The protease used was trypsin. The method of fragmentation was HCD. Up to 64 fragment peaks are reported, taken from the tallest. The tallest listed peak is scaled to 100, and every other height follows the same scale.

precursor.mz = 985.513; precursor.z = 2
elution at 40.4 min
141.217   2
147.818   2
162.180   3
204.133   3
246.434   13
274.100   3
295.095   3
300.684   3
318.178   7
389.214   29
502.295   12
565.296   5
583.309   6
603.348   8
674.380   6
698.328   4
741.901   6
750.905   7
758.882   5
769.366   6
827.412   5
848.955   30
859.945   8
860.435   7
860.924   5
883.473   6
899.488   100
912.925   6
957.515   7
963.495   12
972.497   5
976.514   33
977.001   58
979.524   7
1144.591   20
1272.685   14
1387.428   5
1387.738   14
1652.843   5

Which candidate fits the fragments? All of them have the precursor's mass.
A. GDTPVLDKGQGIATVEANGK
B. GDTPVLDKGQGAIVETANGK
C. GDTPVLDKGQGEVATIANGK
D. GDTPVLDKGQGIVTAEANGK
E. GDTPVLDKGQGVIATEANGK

(C)
b and y ions matched to peaks: 13 for A, 13 for B, 16 for C, 13 for D and 13 for E.

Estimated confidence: 99%
Fragment assignments:
204.133 → y2
274.100 → b3
318.178 → y3
389.214 → y4
502.295 → y5
565.296 → b6-18
583.309 → b6
603.348 → y6
674.380 → y7
698.328 → b7
741.901 → y15-18^2+
750.905 → y15^2+
848.955 → y17^2+
899.488 → y18^2+
976.514 → p-18^2+
977.001 → p-17^2+
1144.591 → y12
1272.685 → y13
1387.738 → y14
1652.843 → b17